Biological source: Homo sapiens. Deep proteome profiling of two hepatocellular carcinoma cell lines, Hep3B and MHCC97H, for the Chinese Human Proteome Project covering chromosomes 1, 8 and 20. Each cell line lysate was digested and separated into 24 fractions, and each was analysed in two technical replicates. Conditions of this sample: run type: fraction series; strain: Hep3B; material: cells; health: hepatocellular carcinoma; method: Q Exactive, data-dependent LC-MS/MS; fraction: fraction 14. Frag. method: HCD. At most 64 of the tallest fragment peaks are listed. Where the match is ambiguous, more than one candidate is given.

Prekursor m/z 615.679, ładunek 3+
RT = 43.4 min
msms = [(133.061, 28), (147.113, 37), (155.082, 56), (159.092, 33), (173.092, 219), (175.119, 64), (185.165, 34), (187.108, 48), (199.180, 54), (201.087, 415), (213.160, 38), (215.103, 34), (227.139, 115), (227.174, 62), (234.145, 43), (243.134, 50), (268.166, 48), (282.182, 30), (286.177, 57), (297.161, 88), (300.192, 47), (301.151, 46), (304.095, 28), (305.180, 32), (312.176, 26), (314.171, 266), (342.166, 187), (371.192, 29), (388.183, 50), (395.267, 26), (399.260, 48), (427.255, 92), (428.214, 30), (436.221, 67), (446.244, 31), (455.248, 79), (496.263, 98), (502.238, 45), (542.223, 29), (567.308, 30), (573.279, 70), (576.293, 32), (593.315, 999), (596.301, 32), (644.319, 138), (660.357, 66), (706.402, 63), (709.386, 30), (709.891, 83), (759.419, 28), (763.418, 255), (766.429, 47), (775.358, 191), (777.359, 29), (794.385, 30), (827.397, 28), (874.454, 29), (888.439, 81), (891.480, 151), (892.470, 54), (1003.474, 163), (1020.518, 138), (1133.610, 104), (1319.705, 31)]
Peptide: AELLVSVLEQGLPPSHR, 99%
Modifications: none
Theoretical neutral mass: 1844.0156 Da
Share of listed intensity explained: 68%
Bonds covered: 13 of 16
Protein's organism: Homo sapiens
Observed mass: 1844.015 Da
Assigned peaks: 173.092 is a2 | 175.119 is y1 | 185.165 is LV-CO internal | 187.108 is VS internal | 199.180 is LL-CO internal | 201.087 is b2 | 213.160 is LV internal | 227.174 is LL internal | 243.134 is EL internal | 268.166 is GLP internal | 282.182 is LVS-H2O internal | 286.177 is a3 | 297.161 is y5²⁺ | 300.192 is LVS internal | 312.176 is y2 | 314.171 is b3 | 371.192 is LEQ internal | 399.260 is a4 | 427.255 is b4 | 428.214 is LEQG internal | 446.244 is y8²⁺ | 496.263 is y4 | 567.308 is y10²⁺ | 576.293 is y5-NH3 | 593.315 is y5 | 660.357 is y12²⁺ | 706.402 is y6 | 709.891 is y13²⁺ | 763.418 is y7 | 766.429 is y14²⁺ | 874.454 is y8-NH3 | 891.480 is y8 | 1020.518 is y9 | 1133.610 is y10 | 1319.705 is y12